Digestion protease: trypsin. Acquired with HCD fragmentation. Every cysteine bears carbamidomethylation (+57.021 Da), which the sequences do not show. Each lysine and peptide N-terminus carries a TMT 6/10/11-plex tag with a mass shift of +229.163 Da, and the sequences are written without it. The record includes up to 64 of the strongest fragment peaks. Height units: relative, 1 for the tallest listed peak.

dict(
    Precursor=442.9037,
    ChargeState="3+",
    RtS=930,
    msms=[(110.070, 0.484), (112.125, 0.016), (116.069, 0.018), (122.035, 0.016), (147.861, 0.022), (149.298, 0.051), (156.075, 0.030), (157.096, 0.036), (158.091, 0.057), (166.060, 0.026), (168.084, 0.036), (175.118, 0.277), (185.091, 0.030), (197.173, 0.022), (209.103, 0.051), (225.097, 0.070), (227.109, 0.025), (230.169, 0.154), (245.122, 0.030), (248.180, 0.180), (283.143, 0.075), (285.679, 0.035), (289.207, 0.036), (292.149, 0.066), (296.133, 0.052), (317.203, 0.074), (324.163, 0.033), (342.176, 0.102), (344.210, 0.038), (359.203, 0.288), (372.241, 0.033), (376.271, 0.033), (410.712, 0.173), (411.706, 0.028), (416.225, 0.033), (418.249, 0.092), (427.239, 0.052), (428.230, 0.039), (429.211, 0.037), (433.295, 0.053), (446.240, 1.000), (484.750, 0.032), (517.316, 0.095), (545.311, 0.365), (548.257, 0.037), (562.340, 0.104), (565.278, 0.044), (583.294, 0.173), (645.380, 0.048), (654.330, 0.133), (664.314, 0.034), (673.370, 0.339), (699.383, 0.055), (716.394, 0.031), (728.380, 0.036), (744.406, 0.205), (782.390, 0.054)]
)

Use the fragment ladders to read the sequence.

The neutral mass of the precursor (m/z 442.9037, 3+) is 1325.689 Da.

y series, C-terminal end first, starting from the mass of water plus a proton (19.018):
y1 175.118: +156.100 = R
y3 359.203: +184.085 = a mass that would fit P + S
y5 583.294: +224.091 = a mass that would fit H + S
y6 654.330: +71.036 = A
y7 782.390: +128.060 = Q
Last y -> MH+ (whole peptide): 544.31 = a gap that this step does not resolve

b ladder as read from the N-terminus, with a proton (1.007) as the base:
b1 317.203: +316.196 = S with the terminal +229.16
b2 446.240: +129.037 = E
b3 545.311: +99.071 = V
b4 673.370: +128.059 = Q
b5 744.406: +71.036 = A

These singly charged ions give only part of the sequence: SEVQA{224.091}{184.085}R.

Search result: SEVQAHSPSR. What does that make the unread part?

224.091 Da is HS, whose residues add up to 224.091.
184.085 Da is PS, whose residues add up to 184.085.
Whole peptide: calculated 1325.689 Da, measured 1325.689.

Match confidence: confident, 99%
Peak labels: 175.118 y1 | 359.203 y3 | 583.294 y5 | 292.149 y5++ | 654.330 y6 | 782.390 y7 | 317.203 b1 | 446.240 b2 | 545.311 b3 | 673.370 b4 | 744.406 b5 | 484.750 b7++ | 158.091 y1-NH3 | 245.122 y2-NH3 | 342.176 y3-NH3 | 429.211 y4-NH3 | 565.278 y5-H2O | 283.143 y5-H2O++ | 428.230 b2-H2O | 289.207 a1 | 418.249 a2 | 517.316 a3 | 157.096 SP-CO internal | 185.091 SP internal | 209.103 AH internal | 225.097 HS internal | 296.133 AHS internal | 110.070 immonium H | 230.169 intact tag